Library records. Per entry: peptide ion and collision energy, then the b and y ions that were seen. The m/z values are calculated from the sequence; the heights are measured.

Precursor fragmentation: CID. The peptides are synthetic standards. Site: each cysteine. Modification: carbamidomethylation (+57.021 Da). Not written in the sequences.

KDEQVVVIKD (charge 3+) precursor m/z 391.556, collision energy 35
134.045 2 y1+
237.650 7 y4++
262.140 2 y2+
287.184 15 y5++
300.653 11 b5++
336.718 9 y6++
350.187 31 b6++
373.172 5 b3+
375.224 13 y3+
399.721 4 b7++
400.747 2 y7++
456.263 3 b8++
465.269 4 y8++
474.292 53 y4+
501.230 9 b4+
520.311 8 b9++
522.782 100 y9++
573.361 12 y5+
600.299 31 b5+
699.367 6 b6+

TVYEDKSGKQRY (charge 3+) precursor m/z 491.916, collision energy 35
201.123 4 b2+
433.746 4 y7++
555.781 4 y9++
637.312 100 y10++
686.846 1 y11++

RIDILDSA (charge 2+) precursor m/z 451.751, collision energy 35
177.087 22 y2+
270.192 2 b2+
292.114 18 y3+
306.197 5 b5++
363.711 5 b6++
385.219 12 b3+
405.198 8 y4+
407.227 100 b7++
498.303 36 b4+
518.282 2 y5+
611.388 70 b5+
726.414 63 b6+
813.446 19 b7+

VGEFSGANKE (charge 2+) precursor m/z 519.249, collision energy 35
148.060 4 y1+
157.097 8 b2+
276.155 16 y2+
286.140 22 b3+
303.148 3 y6++
376.682 6 y7++
390.198 27 y3+
433.208 43 b4+
441.204 13 y8++
445.722 26 b9++
461.235 29 y4+
469.714 20 y9++
577.262 9 b6+
605.289 100 y6+
648.299 15 b7+
752.357 74 y7+
762.342 28 b8+
881.400 23 y8+
890.437 48 b9+
938.421 38 y9+

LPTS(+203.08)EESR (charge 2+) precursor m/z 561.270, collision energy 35
175.119 1 y1+
211.144 15 b2+
262.151 86 y2+
312.192 6 b3+
391.194 14 y3+
456.201 6 y6++
504.728 100 y7++
520.236 16 y4+
602.303 2 b4+
731.346 6 b5+
810.348 10 y5+
860.388 65 b6+
911.395 37 y6+
947.420 2 b7+
1008.448 2 y7+

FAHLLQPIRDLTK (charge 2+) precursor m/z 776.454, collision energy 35
248.160 14 y2+
355.703 2 b6++
356.172 28 b3+
361.245 12 y3+
404.229 2 b7++
421.758 2 y7++
460.771 3 b8++
469.256 31 b4+
476.271 9 y4+
485.788 3 y8++
538.822 3 b9++
542.330 5 y9++
582.340 43 b5+
596.335 22 b10++
598.872 7 y10++
632.373 21 y5+
652.877 26 b11++
667.401 47 y11++
702.920 16 y12++
703.401 45 b12++
710.398 55 b6+
745.457 29 y6+
807.451 7 b7+
842.509 100 y7+
920.535 14 b8+
970.568 38 y8+
1076.636 7 b9+
1083.652 52 y9+
1191.663 24 b10+
1196.736 26 y10+
1304.747 28 b11+
1404.832 9 y12+
1405.795 19 b12+

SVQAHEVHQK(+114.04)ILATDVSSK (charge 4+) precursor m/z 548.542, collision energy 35
187.108 16 b2+
234.145 3 y2+
268.140 3 y5++
296.816 2 b8+++
315.166 6 b3+
318.664 16 y6++
321.177 16 y3+
326.656 1 b6++
339.502 1 b9+++
354.182 8 y7++
376.190 2 b7++
386.203 7 b4+
392.559 3 y10+++
410.724 6 y8++
420.245 36 y4+
435.245 3 y11+++
444.720 8 b8++
457.909 48 b11+++
467.266 10 y9++
480.932 6 y12+++
495.604 70 b12+++
508.749 11 b9++
513.954 53 y13+++
519.283 87 b13+++
523.262 14 b5+
535.272 57 y5+
552.965 2 b14+++
556.969 3 y14+++
588.335 6 y10++
591.308 31 b15+++
602.655 11 y15+++
624.331 9 b16+++
626.334 33 y16+++
629.818 19 b10++
636.320 82 y6+
652.305 22 b6+
653.341 10 b17+++
669.020 100 y17+++
682.352 4 b18+++
686.360 94 b11++
702.043 11 y18+++
707.357 77 y7+
720.894 7 y12++
742.902 43 b12++
751.373 7 b7+
770.428 3 y13++
778.421 33 b13++
820.441 25 y8+
828.944 8 b14++
834.949 2 y14++
886.458 8 b15++
888.432 3 b8+
903.479 1 y15++
933.525 1 y9+
1016.491 1 b9+

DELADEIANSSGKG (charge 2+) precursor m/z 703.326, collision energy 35
245.077 11 b2+
261.156 9 y3+
310.654 4 y7++
348.188 11 y4+
358.161 10 b3+
367.196 2 y8++
429.198 9 b4+
435.220 29 y5+
489.230 4 y10++
544.225 14 b5+
549.263 49 y6+
581.291 36 y12++
620.300 100 y7+
645.812 10 y13++
665.810 5 b13++
673.268 27 b6+
733.384 38 y8+
786.352 40 b7+
857.389 23 b8+
862.427 29 y9+
971.432 14 b9+
977.453 51 y10+
1048.491 29 y11+
1058.464 10 b10+
1145.496 7 b11+
1161.575 11 y12+
1202.517 5 b12+

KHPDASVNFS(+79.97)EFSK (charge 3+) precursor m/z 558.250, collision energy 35
182.111 1 b3++
234.145 7 y2+
266.161 13 b2+
275.143 2 b5++
318.659 5 b6++
339.131 3 y5++
363.214 12 b3+
368.193 50 b7++
381.213 3 y3+
412.665 21 y6++
425.214 48 b8++
469.686 32 y7++
478.241 7 b4+
498.749 88 b9++
510.256 22 y4+
549.278 100 b5+
562.737 1 y9++
598.255 13 y10++
636.310 14 b6+
646.769 8 b11++
655.769 20 y11++
677.254 57 y5+
704.295 32 y12++
720.303 3 b12++
735.378 24 b7+
763.819 6 b13++
772.825 10 y13++
824.323 17 y6+
849.421 8 b8+
938.366 23 y7+
996.490 1 b9+

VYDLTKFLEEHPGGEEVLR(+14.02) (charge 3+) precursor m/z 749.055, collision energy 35
263.139 3 b2+
302.219 2 y2+
330.190 1 y5++
378.166 15 b3+
401.287 3 y3+
434.234 1 b7++
435.738 32 y8++
490.776 2 b8++
491.250 2 b4+
504.267 5 y9++
530.330 5 y4+
568.788 13 y10++
592.298 4 b5+
633.310 7 y11++
659.372 6 y5+
688.348 35 b11++
689.852 11 y12++
716.394 39 y6+
720.393 9 b6+
736.875 12 b12++
763.386 26 y13++
765.385 2 b13++
773.415 17 y7+
827.433 29 y14++
858.417 2 b15++
867.461 5 b7+
870.468 100 y8+
877.957 38 y15++
922.939 3 b16++
934.499 16 y16++
972.473 3 b17++
980.545 5 b8+
992.013 49 y17++
1007.527 5 y9+
1029.015 2 b18++
1073.544 6 y18++
1109.588 13 b9+
1136.569 2 y10+
1238.630 12 b10+
1265.612 1 y11+
1375.689 13 b11+

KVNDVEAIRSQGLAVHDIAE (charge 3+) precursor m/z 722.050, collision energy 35
457.241 4 b4+
584.267 11 y5+
648.339 9 y12++
649.347 100 b12++
683.336 4 y6+
685.352 4 b6+
704.881 4 y13++
705.889 4 b13++
740.399 4 y14++
741.407 16 b14++
790.941 38 b15++
804.921 4 y15++
854.455 16 y16++
859.471 22 b16++
911.968 4 y17++
916.984 22 b17++
968.990 24 y18++
973.526 9 b18++
1009.045 4 b19++
1018.524 31 y19++

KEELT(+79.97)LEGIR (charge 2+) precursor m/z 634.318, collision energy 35
258.145 18 b2+
288.203 9 y2+
294.179 2 y5++
341.146 2 b5++
345.224 83 y3+
387.187 16 b3+
397.688 3 b6++
441.228 3 y7++
462.210 5 b7++
474.267 59 y4+
490.720 3 b8++
500.271 44 b4+
505.750 6 y8++
547.262 3 b9++
570.271 12 y9++
587.351 100 y5+
681.286 3 b5+
768.365 19 y6+
794.370 11 b6+
881.449 18 y7+
923.412 45 b7+
980.434 5 b8+
1010.492 9 y8+
1093.518 22 b9+
1139.534 22 y9+

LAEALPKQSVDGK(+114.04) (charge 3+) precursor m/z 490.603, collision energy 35
185.128 20 b2+
217.106 1 y3++
261.156 6 y1+
266.640 2 y4++
314.171 9 b3+
318.177 20 y2+
374.185 1 y6++
385.208 11 b4+
426.253 2 b8++
433.204 23 y3+
438.233 2 y7++
469.769 14 b9++
498.292 9 b5+
519.303 8 b10++
532.273 3 y4+
543.301 24 y9++
576.817 12 b11++
578.820 37 y10++
605.327 1 b12++
619.305 4 y5+
643.341 100 y11++
678.859 40 y12++
723.440 2 b7+
747.363 2 y6+
851.499 1 b8+
938.531 2 b9+
972.511 4 y8+